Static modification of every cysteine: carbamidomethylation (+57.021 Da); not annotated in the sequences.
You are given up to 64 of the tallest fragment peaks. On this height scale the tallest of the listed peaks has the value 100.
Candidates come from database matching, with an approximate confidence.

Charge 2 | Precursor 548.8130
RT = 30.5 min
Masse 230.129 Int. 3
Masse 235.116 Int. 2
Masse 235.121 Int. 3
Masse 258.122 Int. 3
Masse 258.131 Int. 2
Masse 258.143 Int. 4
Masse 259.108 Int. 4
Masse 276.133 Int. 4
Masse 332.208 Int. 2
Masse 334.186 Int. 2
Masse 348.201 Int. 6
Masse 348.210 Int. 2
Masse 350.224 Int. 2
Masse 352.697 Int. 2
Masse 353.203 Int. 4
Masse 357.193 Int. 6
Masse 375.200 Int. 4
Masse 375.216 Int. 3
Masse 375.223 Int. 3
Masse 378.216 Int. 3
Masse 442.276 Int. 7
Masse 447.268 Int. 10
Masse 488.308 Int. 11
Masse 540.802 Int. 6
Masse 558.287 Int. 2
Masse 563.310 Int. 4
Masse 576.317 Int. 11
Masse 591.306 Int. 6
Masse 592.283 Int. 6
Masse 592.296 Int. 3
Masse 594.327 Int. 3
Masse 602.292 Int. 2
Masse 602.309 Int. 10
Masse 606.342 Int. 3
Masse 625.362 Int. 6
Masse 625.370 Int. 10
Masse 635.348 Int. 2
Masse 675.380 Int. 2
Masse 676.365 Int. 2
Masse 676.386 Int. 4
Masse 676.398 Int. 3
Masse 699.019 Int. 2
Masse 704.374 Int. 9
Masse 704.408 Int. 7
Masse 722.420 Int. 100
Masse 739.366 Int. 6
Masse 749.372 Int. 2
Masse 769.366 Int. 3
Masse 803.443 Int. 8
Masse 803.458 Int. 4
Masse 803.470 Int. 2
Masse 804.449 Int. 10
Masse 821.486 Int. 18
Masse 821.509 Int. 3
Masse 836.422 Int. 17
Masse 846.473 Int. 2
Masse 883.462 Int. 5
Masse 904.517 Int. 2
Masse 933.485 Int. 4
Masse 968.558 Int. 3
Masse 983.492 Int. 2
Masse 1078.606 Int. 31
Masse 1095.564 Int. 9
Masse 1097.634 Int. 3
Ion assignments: 375.223 (y_3); 488.308 (y_4); 625.370 (y_5); 722.420 (y_6); 821.486 (y_7); 968.558 (y_8); 276.133 (b_2); 375.200 (b_3); 258.143 (y_2-H2O); 704.408 (y_6-H2O); 353.203 (y_6-NH3++); 803.470 (y_7-H2O); 258.122 (b_2-H2O); 259.108 (b_2-NH3); 357.193 (b_3-H2O); 591.306 (b_5-H2O); 592.283 (b_5-NH3); 352.697 (b_6-H2O++); 803.458 (b_7-H2O); 804.449 (b_7-NH3); 933.485 (b_8-NH3); 235.121 (int(PH)); 334.186 (int(VPH)); 348.201 (int(PHL)); 447.268 (int(VPHL)); 576.317 (int(PHLVE))
ID: QFVPHLVEK
Confidence in the match: 99%
Competing matches: none
Formula: C52H81N13O13; Calculated monoisotopic mass: 1095.6077 Da; Precursor mass error: +3.4 ppm; Explained intensity: 57%; Bonds covered: 6 of 8; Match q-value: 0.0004; Protein's organism: Chryseobacterium nematophagum; Residues whose order the peaks leave open: V7-K9

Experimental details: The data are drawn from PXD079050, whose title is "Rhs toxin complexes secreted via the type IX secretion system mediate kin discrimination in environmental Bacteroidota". The sample was obtained from Chryseobacterium nematophagum. Sample conditions: material: culture supernatant (secreted proteins); time: overnight culture; extract: TCA precipitation. The enzyme used for digestion was trypsin. Tandem mass spectra were obtained on timsTOF HT.